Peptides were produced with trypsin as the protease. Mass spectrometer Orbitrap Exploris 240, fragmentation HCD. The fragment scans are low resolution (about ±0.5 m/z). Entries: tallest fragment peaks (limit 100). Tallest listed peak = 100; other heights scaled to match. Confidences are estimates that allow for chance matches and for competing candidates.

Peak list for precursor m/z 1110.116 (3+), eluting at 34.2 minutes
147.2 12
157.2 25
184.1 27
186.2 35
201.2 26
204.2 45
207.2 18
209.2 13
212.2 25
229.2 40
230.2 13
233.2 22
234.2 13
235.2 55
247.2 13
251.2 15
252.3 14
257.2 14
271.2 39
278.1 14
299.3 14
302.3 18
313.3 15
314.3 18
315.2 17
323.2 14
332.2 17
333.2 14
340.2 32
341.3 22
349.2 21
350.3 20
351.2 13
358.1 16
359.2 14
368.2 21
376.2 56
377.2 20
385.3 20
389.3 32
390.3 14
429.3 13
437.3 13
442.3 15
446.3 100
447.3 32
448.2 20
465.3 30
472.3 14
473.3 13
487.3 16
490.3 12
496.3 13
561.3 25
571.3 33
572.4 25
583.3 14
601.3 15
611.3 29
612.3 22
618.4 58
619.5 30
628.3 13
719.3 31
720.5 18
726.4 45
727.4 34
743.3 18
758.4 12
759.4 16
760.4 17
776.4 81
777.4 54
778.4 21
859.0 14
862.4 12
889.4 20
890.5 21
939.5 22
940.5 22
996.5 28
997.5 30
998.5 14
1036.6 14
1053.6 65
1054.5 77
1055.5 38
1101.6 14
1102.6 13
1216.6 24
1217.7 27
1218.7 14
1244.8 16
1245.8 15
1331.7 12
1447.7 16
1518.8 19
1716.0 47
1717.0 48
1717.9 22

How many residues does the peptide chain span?
Residues: 31.

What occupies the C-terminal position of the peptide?
Residue: lysine (K).

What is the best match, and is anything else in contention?
GVNNPYDPHNFDDYYADDYGGYGTGDGGQGK - 99%

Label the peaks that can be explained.
y1 147.2
y2 204.2
y3 332.2
y4 389.3
y5 446.3
y6 561.3
y7 618.4
y8 719.3
y9 776.4
y10 939.5
y11 996.5
y12 1053.6
y13 1216.6
y14 1331.7
b2 157.2
b3 271.2
b4 385.3
b7 760.4
y2-H2O 186.2
y3-H2O 314.3
y7-NH3 601.3
y9-H2O 758.4
b4-NH3 368.2
b5-NH3 465.3
y5-NH3 or b8(2+) 429.3
b11(2+) or b6-NH3 628.3
b7-NH3 or b13(2+) 743.3
y16(2+) or y9-NH3 759.4
y5 isotope 447.3
y7 isotope 619.5
y8 isotope 720.5